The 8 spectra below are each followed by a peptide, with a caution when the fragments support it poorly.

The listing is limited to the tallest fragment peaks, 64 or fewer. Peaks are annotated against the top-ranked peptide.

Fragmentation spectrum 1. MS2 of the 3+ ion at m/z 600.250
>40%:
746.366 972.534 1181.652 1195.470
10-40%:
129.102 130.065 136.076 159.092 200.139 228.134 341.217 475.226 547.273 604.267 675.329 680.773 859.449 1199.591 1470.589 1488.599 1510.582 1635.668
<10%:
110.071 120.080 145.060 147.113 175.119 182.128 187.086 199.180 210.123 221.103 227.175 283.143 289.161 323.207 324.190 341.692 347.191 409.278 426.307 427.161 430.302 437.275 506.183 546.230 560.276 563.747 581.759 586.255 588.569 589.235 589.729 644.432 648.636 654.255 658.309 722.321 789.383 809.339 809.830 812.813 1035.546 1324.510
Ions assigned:
120.080,imm(F)
136.076,imm(Y)
175.119,y1
283.143,a2
289.161,y2
475.226,y4
589.235,b9-H2O++
589.729,b9-NH3++
604.267,y5
680.773,y11++
789.383,y7
809.339,y13-H2O++
809.830,y13-NH3++
812.813,b13++
1195.470,b9
1324.510,b10
1470.589,y12-H2O
1488.599,y12
1510.582,b12
1635.668,y13
Peptide call: YFQFQEEGKEGENR plus a calcium ion in place of two protons (+37.947 Da), site not determined
Confidence in the match: 90%
Taxon: Homo sapiens
Neutral mass: 1797.728 Da

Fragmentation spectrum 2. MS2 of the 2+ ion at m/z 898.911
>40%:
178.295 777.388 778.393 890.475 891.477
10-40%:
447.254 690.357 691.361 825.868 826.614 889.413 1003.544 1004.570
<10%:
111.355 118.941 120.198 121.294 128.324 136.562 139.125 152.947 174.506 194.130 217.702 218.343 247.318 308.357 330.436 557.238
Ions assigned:
691.361,y5
778.393,y6
889.413,b8
Peptide call: M[+15.9949]EEADALIESLC[+57.0215]RDK isolated at M+1
Confidence in the match: 30%
Neutral mass: 1795.807 Da (M+1 peak)

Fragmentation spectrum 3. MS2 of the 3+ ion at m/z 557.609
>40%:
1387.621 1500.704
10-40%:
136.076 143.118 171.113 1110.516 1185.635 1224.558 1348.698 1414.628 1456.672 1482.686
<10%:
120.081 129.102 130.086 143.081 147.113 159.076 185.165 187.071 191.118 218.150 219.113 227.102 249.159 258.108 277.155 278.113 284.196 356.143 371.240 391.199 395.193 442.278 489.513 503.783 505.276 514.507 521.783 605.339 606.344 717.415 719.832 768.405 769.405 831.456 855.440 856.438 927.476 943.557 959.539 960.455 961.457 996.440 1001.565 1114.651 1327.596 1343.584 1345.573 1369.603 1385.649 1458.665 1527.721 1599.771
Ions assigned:
129.102,y1-H2O
130.086,y1-NH3
136.076,imm(Y)
143.118,a2
147.113,y1
171.113,b2
218.150,y2
249.159,internal-IY-CO
277.155,internal-IY
278.113,internal-YN
284.196,b3
391.199,internal-IYN
505.276,y4
996.440,y9-NH3
1110.516,y10
1224.558,y11
1369.603,y12-H2O
1387.621,y12
1482.686,y13-H2O
1500.704,y13
1599.771,y14
Peptide call: AVIYNPATQADWTAK with a sodium ion in place of a proton (+21.982 Da); the site is not settled
Confidence in the match: 90%
Taxon: Homo sapiens
Neutral mass: 1669.805 Da

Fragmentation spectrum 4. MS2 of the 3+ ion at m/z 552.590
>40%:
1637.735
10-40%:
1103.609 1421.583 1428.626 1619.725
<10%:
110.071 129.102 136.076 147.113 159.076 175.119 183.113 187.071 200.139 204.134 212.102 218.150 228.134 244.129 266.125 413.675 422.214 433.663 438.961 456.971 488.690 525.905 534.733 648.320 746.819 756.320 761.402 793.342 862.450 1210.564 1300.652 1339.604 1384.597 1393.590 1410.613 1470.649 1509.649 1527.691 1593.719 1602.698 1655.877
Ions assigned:
129.102,y1-H2O
147.113,y1
200.139,a2
218.150,y2
228.134,b2
244.129,internal-VGS
1410.613,y14-H2O
1421.583,b14-NH3
1428.626,y14
1509.649,b15
1527.691,y15
Peptide call: QVGSGVTTDQVQAEAK, carrying a calcium ion in place of two protons (+37.947 Da) at an undetermined site
Confidence in the match: 40%
Neutral mass: 1654.748 Da

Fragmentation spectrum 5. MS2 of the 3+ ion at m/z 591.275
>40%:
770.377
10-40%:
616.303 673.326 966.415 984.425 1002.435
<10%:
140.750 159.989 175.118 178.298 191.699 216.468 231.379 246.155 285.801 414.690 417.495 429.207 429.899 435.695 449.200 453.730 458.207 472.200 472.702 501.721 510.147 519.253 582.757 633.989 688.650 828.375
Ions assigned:
175.118,y1
246.155,y2
414.690,b7++
429.207,y9++
449.200,b8-H2O++
458.207,b8++
501.721,b9++
519.253,y5
616.303,y6
673.326,y7
770.377,y8
828.375,b7
984.425,b9-H2O
1002.435,b9
Peptide call: GPH[+57.0215]HLDNSSPGPGSEAR
Confidence in the match: 25%
Close rivals: GPHH[+57.0215]LDNSSPGPGSEAR (25%); [+57.0215]-GPHHLDNSSPGPGSEAR (20%)
Positional isomers that this scan does not fully resolve.
Neutral mass: 1770.803 Da

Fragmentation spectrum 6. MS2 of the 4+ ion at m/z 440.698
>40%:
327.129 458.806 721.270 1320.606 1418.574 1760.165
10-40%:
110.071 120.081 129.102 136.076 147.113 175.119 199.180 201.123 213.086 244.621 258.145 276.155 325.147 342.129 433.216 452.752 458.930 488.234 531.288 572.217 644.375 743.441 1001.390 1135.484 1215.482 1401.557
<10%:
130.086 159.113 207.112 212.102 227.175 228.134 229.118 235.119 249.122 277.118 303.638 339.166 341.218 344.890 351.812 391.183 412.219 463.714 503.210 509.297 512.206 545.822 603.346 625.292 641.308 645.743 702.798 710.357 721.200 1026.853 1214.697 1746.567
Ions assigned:
110.071,imm(H)
129.102,y1-H2O
130.086,y1-NH3
147.113,y1
199.180,a2
227.175,b2
244.621,y4++
258.145,y2-H2O
276.155,y2
342.129,internal-PDE
391.183,y3
463.714,y8++
488.234,y4
625.292,y5
721.270,b6
1135.484,b10
1401.557,y12-NH3
1418.574,y12
Peptide call: LLDPEDISVDHPDEK with a calcium ion in place of two protons (+37.947 Da); the site is not settled
Confidence in the match: 90%
Taxon: Homo sapiens
Neutral mass: 1758.763 Da

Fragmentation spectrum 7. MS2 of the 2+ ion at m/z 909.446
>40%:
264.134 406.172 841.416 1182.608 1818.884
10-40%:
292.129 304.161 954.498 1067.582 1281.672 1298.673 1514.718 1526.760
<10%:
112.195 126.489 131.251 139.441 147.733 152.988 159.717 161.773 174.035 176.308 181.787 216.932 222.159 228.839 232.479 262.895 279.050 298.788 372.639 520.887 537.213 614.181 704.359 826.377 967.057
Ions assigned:
264.134,a2
292.129,b2
304.161,y2
406.172,b3
537.213,b4
704.359,y6
841.416,y7
954.498,y8
1067.582,y9
1182.608,y10
1281.672,y11
1514.718,b13
1526.760,y13
Peptide call: [+57.0215]-AYNMVDIIHSVVDER
Confidence in the match: 45%
Neutral mass: 1816.877 Da

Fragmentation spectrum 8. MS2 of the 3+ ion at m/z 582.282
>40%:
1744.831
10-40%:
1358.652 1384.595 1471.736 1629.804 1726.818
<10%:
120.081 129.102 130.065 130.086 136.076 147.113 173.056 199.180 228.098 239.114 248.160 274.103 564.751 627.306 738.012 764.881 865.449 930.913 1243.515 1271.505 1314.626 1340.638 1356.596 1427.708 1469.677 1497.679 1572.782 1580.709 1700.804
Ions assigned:
120.081,imm(F)
129.102,y1-H2O
130.086,y1-NH3
147.113,y1
173.056,b2
248.160,y2
274.103,b3
1243.515,a12
1271.505,b12
1340.638,y12-H2O
1356.596,a13
1358.652,y12
1384.595,b13
1469.677,a14
1471.736,y13
1497.679,b14
1572.782,y14
1580.709,b15-H2O
1629.804,y15
1744.831,parent
Peptide call: DGTIDFTPGSELLITK with a calcium ion in place of two protons (+37.947 Da); the site is not settled
Confidence in the match: 90%
Taxon: Homo sapiens
Neutral mass: 1743.824 Da

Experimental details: Origin (species): Homo sapiens. Protein digestion was performed with trypsin. Spectrometer: Orbitrap Fusion Lumos. Charge deconvolution was applied to those fragments whose charge was readable.